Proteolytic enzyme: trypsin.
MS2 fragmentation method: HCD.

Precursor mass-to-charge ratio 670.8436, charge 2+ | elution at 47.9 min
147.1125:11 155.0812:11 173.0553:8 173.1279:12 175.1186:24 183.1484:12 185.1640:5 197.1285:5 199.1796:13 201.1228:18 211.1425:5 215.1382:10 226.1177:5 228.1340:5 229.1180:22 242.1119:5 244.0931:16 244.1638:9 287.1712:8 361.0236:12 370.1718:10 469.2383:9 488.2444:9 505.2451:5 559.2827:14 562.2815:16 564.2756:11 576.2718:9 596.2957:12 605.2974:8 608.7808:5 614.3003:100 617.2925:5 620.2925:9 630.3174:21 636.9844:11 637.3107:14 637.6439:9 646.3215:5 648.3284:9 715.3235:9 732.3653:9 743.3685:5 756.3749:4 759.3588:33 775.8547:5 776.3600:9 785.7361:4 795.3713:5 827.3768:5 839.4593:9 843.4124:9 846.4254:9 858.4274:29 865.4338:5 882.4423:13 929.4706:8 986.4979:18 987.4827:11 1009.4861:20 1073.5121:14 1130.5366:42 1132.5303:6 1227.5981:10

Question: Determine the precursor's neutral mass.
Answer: 1339.673 Da [(m/z − 1.00728) × 2].

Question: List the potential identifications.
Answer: LPGSGAVQ(deam)AASPER (0.99)

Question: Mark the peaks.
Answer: 155.0812 internal PG, 175.1186 y1, 183.1484 a2, 201.1228 internal VQ(deam)-CO, 211.1425 b2, 228.1340 internal GAV, 229.1180 internal VQ(deam), 242.1119 internal PGS, 370.1718 internal PGSGA, 469.2383 internal PGSGAV, 488.2444 y4, 559.2827 y5, 605.2974 y13-H2O(2+), 614.3003 y13(2+), 630.3174 y6, 759.3588 y7, 858.4274 y8, 929.4706 y9, 986.4979 y10, 1073.5121 y11, 1130.5366 y12, 1227.5981 y13

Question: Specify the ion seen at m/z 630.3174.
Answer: You are looking at y6 at m/z 630.3174, which corresponds to the last 6 residues (AASPER), charge 1+.

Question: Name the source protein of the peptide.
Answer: Threonylcarbamoyl-AMP synthase (YRDC, Q86U90), residues 50 to 63.